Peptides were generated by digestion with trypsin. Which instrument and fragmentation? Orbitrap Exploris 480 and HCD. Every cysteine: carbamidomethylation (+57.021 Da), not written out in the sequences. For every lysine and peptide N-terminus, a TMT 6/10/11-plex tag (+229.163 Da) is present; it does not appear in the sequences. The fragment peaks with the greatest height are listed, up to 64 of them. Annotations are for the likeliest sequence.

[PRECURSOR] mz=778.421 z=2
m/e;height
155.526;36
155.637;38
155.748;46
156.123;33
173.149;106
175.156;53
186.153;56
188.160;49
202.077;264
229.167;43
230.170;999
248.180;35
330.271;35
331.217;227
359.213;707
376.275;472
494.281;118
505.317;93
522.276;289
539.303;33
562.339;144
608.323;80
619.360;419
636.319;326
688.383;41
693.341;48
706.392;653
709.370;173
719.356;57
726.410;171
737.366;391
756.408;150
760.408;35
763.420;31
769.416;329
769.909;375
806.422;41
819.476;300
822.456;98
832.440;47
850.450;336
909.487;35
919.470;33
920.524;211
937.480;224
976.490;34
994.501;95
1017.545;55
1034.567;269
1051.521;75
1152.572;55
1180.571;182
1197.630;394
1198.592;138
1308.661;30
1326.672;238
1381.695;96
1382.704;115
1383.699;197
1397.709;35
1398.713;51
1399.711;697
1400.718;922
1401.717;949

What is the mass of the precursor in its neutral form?
1554.827 Da, the result of (m/z minus 1.00728) times 2.

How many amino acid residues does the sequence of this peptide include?
10 residues in total.

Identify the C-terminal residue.
K, that is, lysine.

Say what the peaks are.
376.275 y1 +K; 505.317 y2 +E; 562.339 y3 +G; 619.360 y4 +G; 706.392 y5 +S; 819.476 y6 +L; 920.524 y7 +T; 1034.567 y8 +N; 1197.630 y9 +Y; 359.213 b1 +E; 522.276 b2 +Y; 636.319 b3 +N; 737.366 b4 +T; 850.450 b5 +L; 937.480 b6 +S; 994.501 b7 +G; 1051.521 b8 +G; 1180.571 b9 +E; 688.383 y5-H2O; 1017.545 y8-NH3; 719.356 b4-H2O; 832.440 b5-H2O; 919.470 b6-H2O; 976.490 b7-H2O; 331.217 a1; 494.281 a2; 608.323 a3; 709.370 a4; 822.456 a5; 909.487 a6; 1152.572 a9; 769.416 precursor-H2O(2+); 769.909 precursor-NH3(2+); 230.170 whole tag

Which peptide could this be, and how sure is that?
1. EYNTLSGGEK (99%)

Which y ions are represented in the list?
y1, y2, y3, y4, y5, y6, y7, y8 and y9.